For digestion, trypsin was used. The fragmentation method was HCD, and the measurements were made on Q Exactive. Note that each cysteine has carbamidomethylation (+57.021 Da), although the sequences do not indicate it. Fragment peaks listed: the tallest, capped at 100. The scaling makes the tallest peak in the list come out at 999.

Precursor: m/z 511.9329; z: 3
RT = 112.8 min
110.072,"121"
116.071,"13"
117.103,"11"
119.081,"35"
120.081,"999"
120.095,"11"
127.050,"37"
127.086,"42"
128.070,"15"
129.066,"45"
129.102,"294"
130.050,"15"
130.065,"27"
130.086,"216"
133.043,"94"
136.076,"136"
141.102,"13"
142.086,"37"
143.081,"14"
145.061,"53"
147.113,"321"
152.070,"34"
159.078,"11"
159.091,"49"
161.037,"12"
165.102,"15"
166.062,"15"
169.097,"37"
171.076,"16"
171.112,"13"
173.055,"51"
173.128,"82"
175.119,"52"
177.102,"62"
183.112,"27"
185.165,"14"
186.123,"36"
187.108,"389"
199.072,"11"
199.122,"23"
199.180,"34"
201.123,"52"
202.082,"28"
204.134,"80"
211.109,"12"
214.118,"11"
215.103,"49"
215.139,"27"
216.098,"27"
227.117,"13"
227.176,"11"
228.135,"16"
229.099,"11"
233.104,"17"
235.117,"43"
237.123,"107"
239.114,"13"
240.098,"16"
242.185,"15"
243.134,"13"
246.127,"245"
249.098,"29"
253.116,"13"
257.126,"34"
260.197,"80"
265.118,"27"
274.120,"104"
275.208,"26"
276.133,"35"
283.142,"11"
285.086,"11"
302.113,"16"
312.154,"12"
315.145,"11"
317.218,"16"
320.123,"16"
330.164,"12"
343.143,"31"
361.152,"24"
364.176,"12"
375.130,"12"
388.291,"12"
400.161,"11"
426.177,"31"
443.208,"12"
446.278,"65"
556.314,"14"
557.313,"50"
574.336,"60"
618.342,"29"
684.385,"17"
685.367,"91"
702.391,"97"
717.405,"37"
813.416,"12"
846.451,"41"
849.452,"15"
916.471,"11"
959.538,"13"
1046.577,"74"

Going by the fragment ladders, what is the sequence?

Precursor: m/z 511.9329; charge: 3+; neutral mass: 1532.777 Da.

The y ions, taken from the C-terminus, build up from water plus a proton (19.018):
y1 147.113: +128.095 = K
y2 275.208: +128.095 = K
y3 388.291: +113.083 = L/I
y5 618.342: +230.051 = a gap consistent with D + D
y6 717.405: +99.063 = V
y7 846.451: +129.046 = E
y8 959.538: +113.087 = L/I
y9 1046.577: +87.039 = S
MH+ - last y ion: 487.21 = residues left unassigned

Start at 1.007 (a proton) and follow the b series from the N-terminus:
b2 215.103: +214.096 = a mass that would fit D + V
b3 375.130: +160.027 = C(+57.02)

The complement of y 1046.577 lies 113.08 from b 375.130: L/I

Sequence with mass gaps: <214.096>CLSLEV<230.051>LKK. Read L as L or I.

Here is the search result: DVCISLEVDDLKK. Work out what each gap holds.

- DV: calculated 214.095, observed 214.096
- DD: calculated 230.054, observed 230.051
Peptide mass: 1532.776 Da (calculated).

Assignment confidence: 99%
Ions assigned: y1 (147.113); y2 (275.208); y3 (388.291); y5 (618.342); y6 (717.405); y7 (846.451); y8 (959.538); y9 (1046.577); b2 (215.103); b3 (375.130); y1-18 (129.102); y1-17 (130.086); a2 (187.108); internal SLE-18 (312.154); internal SLE (330.164); internal CIS-18 (343.143); internal CIS (361.152); Imm-C(cam) (133.043)